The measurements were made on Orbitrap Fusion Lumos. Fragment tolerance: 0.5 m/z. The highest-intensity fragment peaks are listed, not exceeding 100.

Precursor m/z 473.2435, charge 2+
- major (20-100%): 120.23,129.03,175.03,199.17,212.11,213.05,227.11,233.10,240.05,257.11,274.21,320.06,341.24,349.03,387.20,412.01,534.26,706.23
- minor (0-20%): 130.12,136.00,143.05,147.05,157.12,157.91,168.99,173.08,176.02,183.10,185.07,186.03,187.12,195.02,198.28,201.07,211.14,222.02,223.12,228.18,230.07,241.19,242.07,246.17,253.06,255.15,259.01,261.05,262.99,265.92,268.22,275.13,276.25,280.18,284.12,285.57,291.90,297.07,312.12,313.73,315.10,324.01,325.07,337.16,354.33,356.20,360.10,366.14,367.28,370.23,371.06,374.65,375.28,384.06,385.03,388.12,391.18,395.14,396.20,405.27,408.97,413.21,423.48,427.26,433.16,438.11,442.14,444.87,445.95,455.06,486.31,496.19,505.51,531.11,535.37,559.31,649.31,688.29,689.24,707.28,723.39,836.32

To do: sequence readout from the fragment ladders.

Precursor at m/z 473.2435 and 2+, hence neutral mass 944.472 Da.

y ions in order from the C-terminus, measured from water plus a proton (19.018):
y1 175.03: +156.01 = R
y2 274.21: +99.18 = V
y3 387.20: +112.99 = L/I
y4 534.26: +147.06 = F
y5 649.31: +115.05 = D
y6 706.23: +56.92 = G
Gap between the last y ion and the whole peptide (MH+): 239.25 = unidentified residues

The b ladder begins at 1.007 (a proton) and is read from the N-terminus:
b? 240.05: +239.04 = unidentified residues
b? 297.07: +57.02 = G
b? 412.01: +114.94 = D

Putting the steps together: (239.04 Da)GDFLVR. This is not a full sequence. Any L could be I.

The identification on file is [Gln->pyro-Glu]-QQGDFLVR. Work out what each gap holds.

Gap 239.04 -> [Gln->pyro-Glu]-QQ (239.091)
The peptide's calculated mass is 944.472 Da.

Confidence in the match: 99%
Fragment annotation: 175.03 (y1), 274.21 (y2), 387.20 (y3), 534.26 (y4), 649.31 (y5), 706.23 (y6), 240.05 (b2), 297.07 (b3), 412.01 (b4), 257.11 (y2-NH3), 222.02 (b2-H2O), 212.11 (a2), 388.12 (y3 M+1), 535.37 (y4 M+1), 707.28 (y6 M+1)